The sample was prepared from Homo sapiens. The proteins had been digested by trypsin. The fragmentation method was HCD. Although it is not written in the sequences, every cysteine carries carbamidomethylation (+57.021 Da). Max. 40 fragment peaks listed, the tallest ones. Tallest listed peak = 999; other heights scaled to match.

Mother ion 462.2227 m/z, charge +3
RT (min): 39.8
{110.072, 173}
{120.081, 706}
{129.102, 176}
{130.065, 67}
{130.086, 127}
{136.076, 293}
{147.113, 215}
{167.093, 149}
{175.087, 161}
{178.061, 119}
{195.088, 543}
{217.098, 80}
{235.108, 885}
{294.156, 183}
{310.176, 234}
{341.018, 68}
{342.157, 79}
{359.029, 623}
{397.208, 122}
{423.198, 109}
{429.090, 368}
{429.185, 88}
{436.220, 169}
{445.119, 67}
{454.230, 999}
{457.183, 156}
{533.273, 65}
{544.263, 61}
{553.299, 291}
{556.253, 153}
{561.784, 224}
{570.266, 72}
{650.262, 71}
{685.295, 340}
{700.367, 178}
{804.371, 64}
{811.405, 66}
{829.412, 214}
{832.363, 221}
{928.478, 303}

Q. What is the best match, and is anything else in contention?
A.
  DFGHVQ[+0.9840]FVGSYK - 99%

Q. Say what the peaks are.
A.
147.113: y(1)
310.176: y(2)
397.208: y(3)
454.230: y(4)
553.299: y(5)
700.367: y(6)
829.412: y(7)
928.478: y(8)
533.273: y(9)++
561.784: y(10)++
457.183: b(4)
556.253: b(5)
685.295: b(6)
832.363: b(7)
129.102: y(1)-H2O
130.086: y(1)-NH3
436.220: y(4)-H2O
811.405: y(7)-H2O
235.108: a(2)
804.371: a(7)
167.093: internal GH-CO
195.088: internal GH
294.156: internal GHV
342.157: internal FGH
423.198: internal GHVQ[+0.9840]
110.072: immonium H
120.081: immonium F
136.076: immonium Y

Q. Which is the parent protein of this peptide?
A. EGF-like repeat and discoidin I-like domain-containing protein 3 (EDIL3, O43854), residues 398 to 409.